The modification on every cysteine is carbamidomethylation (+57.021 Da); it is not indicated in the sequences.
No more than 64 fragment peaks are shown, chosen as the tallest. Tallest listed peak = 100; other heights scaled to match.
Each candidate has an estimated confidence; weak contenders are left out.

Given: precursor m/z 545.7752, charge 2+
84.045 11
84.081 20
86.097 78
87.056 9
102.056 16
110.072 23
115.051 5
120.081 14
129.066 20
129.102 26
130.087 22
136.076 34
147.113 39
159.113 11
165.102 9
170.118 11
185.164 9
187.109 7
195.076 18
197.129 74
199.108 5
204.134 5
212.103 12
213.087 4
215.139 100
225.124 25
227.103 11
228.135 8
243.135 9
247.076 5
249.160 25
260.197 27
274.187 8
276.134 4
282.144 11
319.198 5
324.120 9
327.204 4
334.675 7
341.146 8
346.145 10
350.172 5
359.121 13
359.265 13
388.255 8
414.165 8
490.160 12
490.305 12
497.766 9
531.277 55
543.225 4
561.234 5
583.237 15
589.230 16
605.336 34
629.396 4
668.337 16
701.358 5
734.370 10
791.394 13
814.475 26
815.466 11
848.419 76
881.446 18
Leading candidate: EIGGEDMVIK
Posterior probability: 0.99
Alternatives: none close
PTMs: none; Molecular formula: C46H79N11O17S; Share of listed intensity explained: 53%; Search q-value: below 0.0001; Neutral mass: 1089.536 Da
Identified fragments: 84.045 = E-H2O immonium | 84.081 = K-NH3 immonium | 86.097 = L/I immonium | 87.056 = internal-GG-CO | 102.056 = a1 | 115.051 = internal-GG | 129.102 = y1-H2O | 130.087 = y1-NH3 | 147.113 = y1 | 215.139 = a2 | 225.124 = b2-H2O | 228.135 = internal-IGG | 243.135 = b2 | 247.076 = internal-DM | 260.197 = y2 | 282.144 = b3-H2O | 346.145 = internal-DMV | 359.121 = internal-GGED | 359.265 = y3 | 490.305 = y4 | 583.237 = b6-H2O | 605.336 = y5 | 734.370 = y6 | 791.394 = y7 | 848.419 = y8

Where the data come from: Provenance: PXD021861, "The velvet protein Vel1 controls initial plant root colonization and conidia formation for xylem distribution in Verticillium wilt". Species sampled: Verticillium dahliae JR2. Recorded for this sample: strain: JR2; material: mycelium; medium: potato dextrose medium; time: 72 h growth; extract: GFP-Trap affinity pull-down. Proteolysis was carried out with trypsin. Instrument: Q Exactive HF. Processing: isotope clusters collapsed and converted to charge 1; other peaks left as measured.